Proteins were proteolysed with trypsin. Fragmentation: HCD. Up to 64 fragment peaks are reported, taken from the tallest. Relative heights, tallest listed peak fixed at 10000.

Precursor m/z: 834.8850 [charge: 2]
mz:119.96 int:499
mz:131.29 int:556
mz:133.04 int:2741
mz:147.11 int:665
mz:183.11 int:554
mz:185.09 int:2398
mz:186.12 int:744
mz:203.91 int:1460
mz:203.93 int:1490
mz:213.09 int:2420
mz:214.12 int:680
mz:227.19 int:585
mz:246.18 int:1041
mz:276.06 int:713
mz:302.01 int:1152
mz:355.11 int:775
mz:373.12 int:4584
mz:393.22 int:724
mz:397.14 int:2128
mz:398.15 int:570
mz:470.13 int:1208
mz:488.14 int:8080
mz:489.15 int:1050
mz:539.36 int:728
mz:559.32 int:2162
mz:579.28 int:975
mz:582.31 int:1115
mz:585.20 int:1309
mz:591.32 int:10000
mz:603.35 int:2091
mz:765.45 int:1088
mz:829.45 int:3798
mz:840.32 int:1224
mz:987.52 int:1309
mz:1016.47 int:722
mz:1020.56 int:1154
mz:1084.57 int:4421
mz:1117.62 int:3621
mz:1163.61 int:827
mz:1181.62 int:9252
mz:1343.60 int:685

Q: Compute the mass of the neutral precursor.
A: Neutral mass = 2 × (m/z − 1.00728) = 1667.755 Da.

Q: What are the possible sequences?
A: DPC[Carbamidomethyl]DPPGTPEPIM[Oxidation]VK
Match probability: 99%
Competing matches: none close

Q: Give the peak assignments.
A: 591.32 (y11^2+), 1181.62 (y11), 488.14 (b4), 373.12 (b3), 1084.57 (y10), 829.45 (y7), 133.04 (C(cam) immonium), 213.09 (b2), 185.09 (a2), 559.32 (y11-CH4SO^2+), 603.35 (y5), 585.20 (b5), 987.52 (y9), 840.32 (b8), 470.13 (b4-H2O), 582.31 (y11-H2O^2+), 246.18 (y2), 579.28 (internal PPGTPE), 1163.61 (y11-H2O), 355.11 (b3-H2O), 393.22 (y3), 276.06 (internal C[Carbamidomethyl]D), 147.11 (y1)